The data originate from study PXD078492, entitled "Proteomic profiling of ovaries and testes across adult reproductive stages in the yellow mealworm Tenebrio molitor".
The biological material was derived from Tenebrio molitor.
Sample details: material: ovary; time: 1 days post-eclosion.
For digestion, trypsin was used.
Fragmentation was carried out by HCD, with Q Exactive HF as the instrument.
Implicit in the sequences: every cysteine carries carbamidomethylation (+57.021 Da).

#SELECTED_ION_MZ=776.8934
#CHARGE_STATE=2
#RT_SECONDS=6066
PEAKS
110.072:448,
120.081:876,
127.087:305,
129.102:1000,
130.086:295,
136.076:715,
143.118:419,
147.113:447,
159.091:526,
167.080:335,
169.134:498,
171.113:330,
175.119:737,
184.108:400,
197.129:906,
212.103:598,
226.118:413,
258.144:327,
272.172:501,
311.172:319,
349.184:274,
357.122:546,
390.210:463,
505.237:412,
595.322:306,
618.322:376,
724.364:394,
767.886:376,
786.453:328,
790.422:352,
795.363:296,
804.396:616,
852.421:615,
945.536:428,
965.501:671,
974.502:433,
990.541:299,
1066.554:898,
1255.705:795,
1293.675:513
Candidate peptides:
1. QMNLTLQEFVSSR	99%
Chemical formula: C66H109N19O22S; Calculated mass: 1551.7715 Da; Error: +0.5 ppm; Share of listed intensity explained: 31%; Protein match: Programmed cell death protein 4 (GEV33_004326, A0A8J6LEK0); Order not shown by the fragments: Q1-M2, N3-L4, F9-V10
Interpreted peaks: 1066.554 is y9, 120.081 is immonium F, 175.119 is y1, 965.501 is y8, 852.421 is y7, 357.122 is b3-NH3, 1293.675 is y11, 724.364 is y6, 767.886 is p-H2O++, 595.322 is y5, 349.184 is y3